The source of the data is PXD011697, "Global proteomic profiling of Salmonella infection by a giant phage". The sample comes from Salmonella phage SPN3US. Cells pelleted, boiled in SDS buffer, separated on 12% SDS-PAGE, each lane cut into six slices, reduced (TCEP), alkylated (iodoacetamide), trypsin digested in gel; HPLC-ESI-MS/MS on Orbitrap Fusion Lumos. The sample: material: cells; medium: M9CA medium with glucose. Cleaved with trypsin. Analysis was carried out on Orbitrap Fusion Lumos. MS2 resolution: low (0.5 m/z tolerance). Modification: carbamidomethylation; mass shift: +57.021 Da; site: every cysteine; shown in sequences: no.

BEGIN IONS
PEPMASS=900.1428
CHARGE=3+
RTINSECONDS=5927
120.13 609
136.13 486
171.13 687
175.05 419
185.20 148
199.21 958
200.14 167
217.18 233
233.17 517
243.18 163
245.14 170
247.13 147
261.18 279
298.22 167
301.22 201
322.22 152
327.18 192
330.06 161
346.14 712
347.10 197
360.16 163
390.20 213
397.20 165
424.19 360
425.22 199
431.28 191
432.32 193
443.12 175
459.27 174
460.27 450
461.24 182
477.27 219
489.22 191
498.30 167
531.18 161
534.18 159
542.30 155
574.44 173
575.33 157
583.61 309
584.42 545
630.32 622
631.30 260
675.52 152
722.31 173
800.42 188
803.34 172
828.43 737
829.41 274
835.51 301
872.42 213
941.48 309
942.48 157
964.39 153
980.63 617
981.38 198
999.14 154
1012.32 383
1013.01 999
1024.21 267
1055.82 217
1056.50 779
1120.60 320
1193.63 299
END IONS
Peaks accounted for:
- y19++, 1013.01
- b2+, 199.21
- y10+, 1056.50
- y8+, 828.43
- b3+, 346.14
- a2+, 171.13
- b12-H2O++, 630.32
- imm(F), 120.13
- y1+, 175.05
- y21++, 1120.60
- y9+, 941.48
- y15++, 835.51
- y11+, 1193.63
- y4+, 432.32
- y3-H2O+, 327.18
- a4+, 431.28
- b4+, 459.27
- y5+, 531.18
- y9+ isotope, 942.48
- y18++, 964.39
Candidate: VVFLESPGSITM[Oxidation]EVHDIPSIVSAVR
Assignment confidence: near certain
Modifications: oxidation on M12; Calculated mass: 2697.4048 Da; Matched intensity: 46%; Backbone bonds with an ion: 13 of 24; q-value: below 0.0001; Neutral mass: 2697.407 Da